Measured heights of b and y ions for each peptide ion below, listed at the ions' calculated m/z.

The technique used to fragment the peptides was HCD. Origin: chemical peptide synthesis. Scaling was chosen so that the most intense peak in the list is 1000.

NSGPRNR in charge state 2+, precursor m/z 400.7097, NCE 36
  175.119, 1000 y1
  202.082, 253 b2
  271.662, 79 y4(2+)
  289.162, 197 y2
  300.172, 183 y5(2+)
  343.688, 188 y6(2+)
  512.258, 135 b5

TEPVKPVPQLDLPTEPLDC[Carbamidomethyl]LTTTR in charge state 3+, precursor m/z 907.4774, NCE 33
  175.119, 59 y1
  231.098, 298 b2
  276.167, 35 y2
  328.150, 171 b3
  377.214, 69 y3
  427.219, 54 b4
  478.262, 104 y4
  538.774, 163 y9(2+)
  545.319, 9 b10(2+)
  555.314, 16 b5
  591.346, 77 y5
  602.832, 15 b11(2+)
  652.366, 38 b6
  659.374, 8 b12(2+)
  702.345, 121 y12(2+)
  751.377, 379 y6
  758.887, 13 y13(2+)
  866.404, 206 y7
  976.546, 68 b9
  979.488, 98 y8
  985.499, 15 y17(2+)
  985.528, 15 b18(2+)
  1076.541, 1000 y9
  1147.607, 7 y20(2+)
  1204.657, 134 b11
  1306.631, 151 y11
  1317.741, 86 b12
  1403.683, 547 y12
  1414.794, 8 b13
  1516.768, 34 y13
  1631.795, 18 y14
  1644.884, 8 b15
  1744.879, 7 y15

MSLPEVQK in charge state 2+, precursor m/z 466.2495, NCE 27
  147.113, 24 y1
  219.080, 224 b2
  275.171, 54 y2
  300.671, 112 y5(2+)
  332.164, 40 b3
  357.213, 99 y6(2+)
  374.240, 66 y3
  503.282, 31 y4
  600.335, 1000 y5
  713.419, 248 y6
  800.451, 477 y7

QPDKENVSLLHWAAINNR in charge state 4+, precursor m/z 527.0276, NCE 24
  175.119, 6 y1
  226.119, 7 b2
  258.648, 19 y4(2+)
  289.162, 8 y2
  403.205, 173 y3
  422.725, 52 y7(2+)
  483.249, 8 b12(3+)
  491.254, 108 y8(2+)
  516.289, 114 y4
  547.796, 166 y9(2+)
  587.326, 188 y5
  588.988, 11 y15(3+)
  604.338, 257 y10(2+)
  627.331, 9 y16(3+)
  631.330, 8 b11(2+)
  647.854, 1000 y11(2+)
  658.363, 207 y6
  659.682, 42 y17(3+)
  697.389, 120 y12(2+)
  754.410, 10 y13(2+)
  844.442, 123 y7
  981.501, 19 y8

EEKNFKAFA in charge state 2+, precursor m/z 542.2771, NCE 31
  237.123, 1000 y2
  259.092, 96 b2
  308.160, 64 y3
  413.235, 348 y7(2+)
  424.219, 108 b7(2+)
  436.255, 257 y4
  477.756, 65 y8(2+)
  497.753, 176 b8(2+)
  501.230, 91 b4
  583.324, 214 y5
  648.299, 185 b5
  697.367, 272 y6
  776.394, 71 b6
  825.462, 262 y7
  847.431, 187 b7

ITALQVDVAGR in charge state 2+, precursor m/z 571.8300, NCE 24
  175.119, 28 y1
  215.139, 415 b2
  232.140, 92 y2
  286.176, 359 b3
  303.178, 130 y3
  372.704, 89 y7(2+)
  399.260, 220 b4
  402.246, 111 y4
  429.246, 115 y8(2+)
  464.764, 140 y9(2+)
  515.288, 232 y10(2+)
  517.273, 487 y5
  527.319, 151 b5
  616.341, 727 y6
  626.387, 74 b6
  741.414, 28 b7
  744.400, 1000 y7
  840.483, 19 b8
  857.484, 383 y8
  928.521, 786 y9
  968.541, 5 b10
  1029.569, 194 y10